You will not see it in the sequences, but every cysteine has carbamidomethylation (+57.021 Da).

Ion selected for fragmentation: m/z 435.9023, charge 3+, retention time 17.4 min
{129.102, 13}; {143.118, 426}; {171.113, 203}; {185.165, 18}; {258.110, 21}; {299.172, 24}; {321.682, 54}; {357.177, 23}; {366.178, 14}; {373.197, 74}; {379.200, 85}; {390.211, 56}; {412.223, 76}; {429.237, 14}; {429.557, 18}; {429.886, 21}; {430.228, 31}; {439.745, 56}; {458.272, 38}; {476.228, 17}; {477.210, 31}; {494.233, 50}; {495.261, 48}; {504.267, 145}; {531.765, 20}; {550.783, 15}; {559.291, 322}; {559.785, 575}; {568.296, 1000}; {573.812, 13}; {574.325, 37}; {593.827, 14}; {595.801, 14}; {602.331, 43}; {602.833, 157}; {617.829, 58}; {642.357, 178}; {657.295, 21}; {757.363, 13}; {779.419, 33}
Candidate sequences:
  AVQEVHPSPVSR (99%)
Mods: none
Theoretical neutral mass: 1304.6837 Da
Mass error: +1.0 ppm
Intensity explained: 86%
Bonds covered: 7 of 11
Measured neutral mass: 1304.685 Da
Order taken from the database: P7-S8, P9-R12
Ions assigned:
a2: 143.118
b2: 171.113
internal-QE: 258.110
b3: 299.172
y6++: 321.682
internal-VQE: 357.177
internal-EVH: 366.178
y10+++: 379.200
y7++: 390.211
y11+++: 412.223
parent-NH3+++: 430.228
y8++: 439.745
y4: 458.272
internal-QEVH: 494.233
y9-H2O++: 495.261
y9++: 504.267
y10-H2O++: 559.291
y10-NH3++: 559.785
y10++: 568.296
y11++: 617.829
y6: 642.357
y7: 779.419

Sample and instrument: Recorded for this sample: run type: standard. Fragmentation mode: HCD. The sample consists of synthetic peptides.